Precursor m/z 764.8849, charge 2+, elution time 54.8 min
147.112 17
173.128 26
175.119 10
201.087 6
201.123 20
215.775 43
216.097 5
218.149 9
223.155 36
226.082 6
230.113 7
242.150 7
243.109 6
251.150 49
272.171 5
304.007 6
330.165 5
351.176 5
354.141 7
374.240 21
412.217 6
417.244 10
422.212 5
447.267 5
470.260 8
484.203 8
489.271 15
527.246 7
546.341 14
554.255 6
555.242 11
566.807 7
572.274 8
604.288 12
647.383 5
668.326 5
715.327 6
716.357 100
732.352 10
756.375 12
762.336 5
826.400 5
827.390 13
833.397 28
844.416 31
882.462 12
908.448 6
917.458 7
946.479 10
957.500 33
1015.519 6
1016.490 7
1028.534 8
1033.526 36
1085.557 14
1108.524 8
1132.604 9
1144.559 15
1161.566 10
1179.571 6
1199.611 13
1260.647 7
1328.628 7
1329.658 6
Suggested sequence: SLENGALQPSDLER (almost certain, 99%)
Mods: none
Calculated mass: 1527.7529 Da
Share of listed intensity explained: 40%
Protein's organism: Bos taurus
Observed mass: 1527.755 Da
Residues the ladder does not order: S1-L2, P9-D11, L12-E13
What each peak is: 175.119 -> y1, 417.244 -> y3, 716.357 -> y6, 844.416 -> y7, 957.500 -> y8, 1028.534 -> y9, 1085.557 -> y10, 1199.611 -> y11, 201.123 -> b2, 330.165 -> b3, 826.400 -> y7-H2O, 827.390 -> y7-NH3, 484.203 -> b5-NH3, 554.255 -> b6-H2O, 555.242 -> b6-NH3, 668.326 -> b7-NH3, 173.128 -> a2, 756.375 -> precursor-NH3++, 242.150 -> int LQ, 243.109 -> int NGA

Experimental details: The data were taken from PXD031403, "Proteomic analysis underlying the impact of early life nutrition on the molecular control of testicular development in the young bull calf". Origin (species): Bos taurus. Conditions of this sample: material: testes parenchyma. Enzyme: trypsin. The spectra come from Q Exactive, and fragmentation was by HCD.